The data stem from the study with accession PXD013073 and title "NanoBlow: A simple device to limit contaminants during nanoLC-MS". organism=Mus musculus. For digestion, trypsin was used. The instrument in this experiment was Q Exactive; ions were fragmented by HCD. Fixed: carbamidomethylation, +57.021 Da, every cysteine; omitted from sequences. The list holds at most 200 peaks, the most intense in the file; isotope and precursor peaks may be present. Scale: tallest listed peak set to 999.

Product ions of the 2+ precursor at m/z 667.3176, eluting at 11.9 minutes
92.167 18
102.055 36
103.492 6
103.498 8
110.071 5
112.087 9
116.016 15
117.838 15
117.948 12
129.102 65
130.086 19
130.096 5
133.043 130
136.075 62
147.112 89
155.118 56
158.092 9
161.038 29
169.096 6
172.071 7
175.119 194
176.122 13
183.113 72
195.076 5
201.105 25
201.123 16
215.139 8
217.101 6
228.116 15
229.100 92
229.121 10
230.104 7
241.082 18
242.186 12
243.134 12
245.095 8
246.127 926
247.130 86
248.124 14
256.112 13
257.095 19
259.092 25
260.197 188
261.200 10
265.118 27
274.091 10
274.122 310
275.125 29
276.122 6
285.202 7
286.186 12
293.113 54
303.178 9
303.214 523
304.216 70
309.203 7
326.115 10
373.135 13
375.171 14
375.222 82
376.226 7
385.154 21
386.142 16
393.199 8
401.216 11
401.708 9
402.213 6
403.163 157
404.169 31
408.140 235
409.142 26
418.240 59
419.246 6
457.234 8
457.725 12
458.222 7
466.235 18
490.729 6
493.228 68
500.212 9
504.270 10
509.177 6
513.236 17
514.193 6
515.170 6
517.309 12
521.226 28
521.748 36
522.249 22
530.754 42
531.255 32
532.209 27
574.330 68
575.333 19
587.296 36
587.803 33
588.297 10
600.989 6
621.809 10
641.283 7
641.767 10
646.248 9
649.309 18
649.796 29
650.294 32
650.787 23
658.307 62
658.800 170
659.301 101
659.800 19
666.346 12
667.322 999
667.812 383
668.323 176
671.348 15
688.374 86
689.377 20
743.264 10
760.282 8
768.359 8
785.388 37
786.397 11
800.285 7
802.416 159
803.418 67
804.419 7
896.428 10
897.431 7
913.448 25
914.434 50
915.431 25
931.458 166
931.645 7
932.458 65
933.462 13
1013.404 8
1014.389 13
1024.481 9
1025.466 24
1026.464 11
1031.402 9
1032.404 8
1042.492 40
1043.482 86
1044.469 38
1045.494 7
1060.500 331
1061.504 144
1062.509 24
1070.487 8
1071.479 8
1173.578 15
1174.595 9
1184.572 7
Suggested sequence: CLEENNGVDKR
Confidence: leaning, 80%
Runners-up: CIEENNGVDKR (doubtful, 5%)
The I/L forms fit the peaks equally well.
Measured neutral mass: 1332.621 Da
Fragment annotation for the leading candidate:
246.127 → a2
303.214 → y2
1060.500 → y9
274.122 → b2
175.119 → y1
658.800 → precursor-NH3 2+
931.458 → y8
802.416 → y7
403.163 → b3
1061.504 → y9 13C
133.043 → a1
659.301 → precursor-NH3 2+ 13C
688.374 → y6
1043.482 → y9-NH3
247.130 → a2 13C
304.216 → y2 13C
574.330 → y5
803.418 → y7 13C
932.458 → y8 13C
658.307 → precursor-H2O 2+
418.240 → y3
914.434 → y8-NH3
530.754 → y9 2+
1042.492 → y9-H2O
785.388 → y7-NH3
521.748 → y9-H2O 2+
587.296 → y10 2+
102.055 → immonium E
587.803 → y10 2+ 13C
531.255 → y9 2+ 13C
404.169 → b3 13C
275.125 → b2 13C
532.209 → b4
915.431 → y8-NH3 13C
913.448 → y8-H2O
259.092 → int. EE
1062.509 → y9 13C2
522.249 → y9-H2O 2+ 13C
385.154 → b3-H2O
689.377 → y6 13C
575.333 → y5 13C
659.800 → precursor-NH3 2+ 13C2
241.082 → int. EE-H2O
466.235 → y8 2+
1173.578 → y10
671.348 → y6-NH3
375.171 → a3
1014.389 → b9-NH3
176.122 → y1 13C
256.112 → b2-H2O
933.462 → y8 13C2
373.135 → int. EEN
286.186 → y2-NH3
243.134 → int. LE
517.309 → y4
786.397 → y7-NH3 13C
401.216 → y3-NH3
743.264 → b6-NH3
401.708 → y7 2+
112.087 → immonium R-NH3
158.092 → y1-NH3
1031.402 → b9
646.248 → b5
1032.404 → b9 13C
393.199 → y7-NH3 2+
1013.404 → b9-H2O
215.139 → int. LE-CO
800.285 → b7-NH3
804.419 → y7 13C2
285.202 → y2-H2O
172.071 → int. NG
419.246 → y3 13C
402.213 → y7 2+ 13C
514.193 → b4-H2O